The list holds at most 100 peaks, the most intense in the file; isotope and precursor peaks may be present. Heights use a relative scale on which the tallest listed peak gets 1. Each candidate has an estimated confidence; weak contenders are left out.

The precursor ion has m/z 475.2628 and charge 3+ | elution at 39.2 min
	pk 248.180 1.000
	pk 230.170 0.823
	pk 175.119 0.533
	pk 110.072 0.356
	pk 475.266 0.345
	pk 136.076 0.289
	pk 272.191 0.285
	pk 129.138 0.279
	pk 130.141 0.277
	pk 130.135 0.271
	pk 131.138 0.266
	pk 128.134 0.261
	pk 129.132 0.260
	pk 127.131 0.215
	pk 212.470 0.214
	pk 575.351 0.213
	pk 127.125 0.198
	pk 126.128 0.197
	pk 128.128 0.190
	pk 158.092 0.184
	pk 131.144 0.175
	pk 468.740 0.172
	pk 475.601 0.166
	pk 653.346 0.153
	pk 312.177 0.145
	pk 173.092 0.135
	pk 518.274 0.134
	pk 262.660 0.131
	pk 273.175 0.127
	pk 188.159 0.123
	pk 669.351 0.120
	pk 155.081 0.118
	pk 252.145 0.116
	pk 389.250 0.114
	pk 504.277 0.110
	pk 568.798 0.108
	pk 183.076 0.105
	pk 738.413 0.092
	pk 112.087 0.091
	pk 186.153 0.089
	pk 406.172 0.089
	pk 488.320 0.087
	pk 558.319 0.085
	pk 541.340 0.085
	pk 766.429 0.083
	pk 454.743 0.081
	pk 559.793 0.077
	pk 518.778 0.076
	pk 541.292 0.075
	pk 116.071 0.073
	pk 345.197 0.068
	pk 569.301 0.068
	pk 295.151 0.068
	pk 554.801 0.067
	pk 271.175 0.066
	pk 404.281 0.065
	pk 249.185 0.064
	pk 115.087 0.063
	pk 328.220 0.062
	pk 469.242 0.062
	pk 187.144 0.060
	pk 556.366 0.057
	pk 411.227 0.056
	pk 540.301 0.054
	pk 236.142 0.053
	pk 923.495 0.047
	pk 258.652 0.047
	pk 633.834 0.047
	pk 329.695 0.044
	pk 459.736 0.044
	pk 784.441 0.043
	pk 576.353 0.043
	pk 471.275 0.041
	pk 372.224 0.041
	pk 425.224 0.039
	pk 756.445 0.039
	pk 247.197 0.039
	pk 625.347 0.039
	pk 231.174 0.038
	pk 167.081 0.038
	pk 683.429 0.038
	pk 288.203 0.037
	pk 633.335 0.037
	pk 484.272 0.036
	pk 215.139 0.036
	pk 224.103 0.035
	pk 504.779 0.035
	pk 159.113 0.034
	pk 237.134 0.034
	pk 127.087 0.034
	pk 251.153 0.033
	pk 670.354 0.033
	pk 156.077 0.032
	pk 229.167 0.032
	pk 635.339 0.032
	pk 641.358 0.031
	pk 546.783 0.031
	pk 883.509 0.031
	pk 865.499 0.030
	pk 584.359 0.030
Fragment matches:
y1	175.119
y2	288.203
y3	389.250
y4	488.320
y5	575.351
y6	738.413
y8	923.495
y9^2	540.301
b1	345.197
b2^2	251.153
b3	558.319
b5^2	425.224
b6^2	468.740
b7^2	518.274
b8^2	568.798
y1-NH3	158.092
y2-NH3	271.175
y3-NH3	372.224
b2-NH3	484.272
b3-NH3	541.292
b4-NH3	669.351
b6-H2O^2	459.736
b8-H2O^2	559.793
precursor^3	475.266
immonium R-NH3	112.087
immonium Y	136.076
cleaved tag	230.170
reporter	126.128
reporter	127.125
reporter	127.131
reporter	128.128
reporter	128.134
reporter	129.132
reporter	129.138
reporter	130.135
reporter	130.141
reporter	131.138
reporter	131.144
cleaved tag isotope	231.174
b6^2 isotope	469.242
precursor^3 isotope	475.601
b7^2 isotope	518.778
b8^2 isotope	569.301
y5 isotope	576.353
b4-NH3 isotope	670.354
ID: (tmt)-DRGQYSVTLR (very strong)
PTMs: a TMT 6/10/11-plex tag on the N-terminus; Elemental formula: C58[13C]4H103N18[15N]O19; Monoisotopic mass: 1422.7782 Da; Cleavages seen: 9 of 9; Precursor neutral mass: 1422.767 Da

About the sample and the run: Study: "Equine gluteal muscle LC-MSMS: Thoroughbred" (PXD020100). Derived from Equus caballus. Experimental condition: strain: Thoroughbred; material: gluteus medius muscle; mixed groups: 5 RER-susceptible and 5 control horses in one TMT11 multiplex. The digesting enzyme was trypsin. For these measurements the instrument was Q Exactive HF.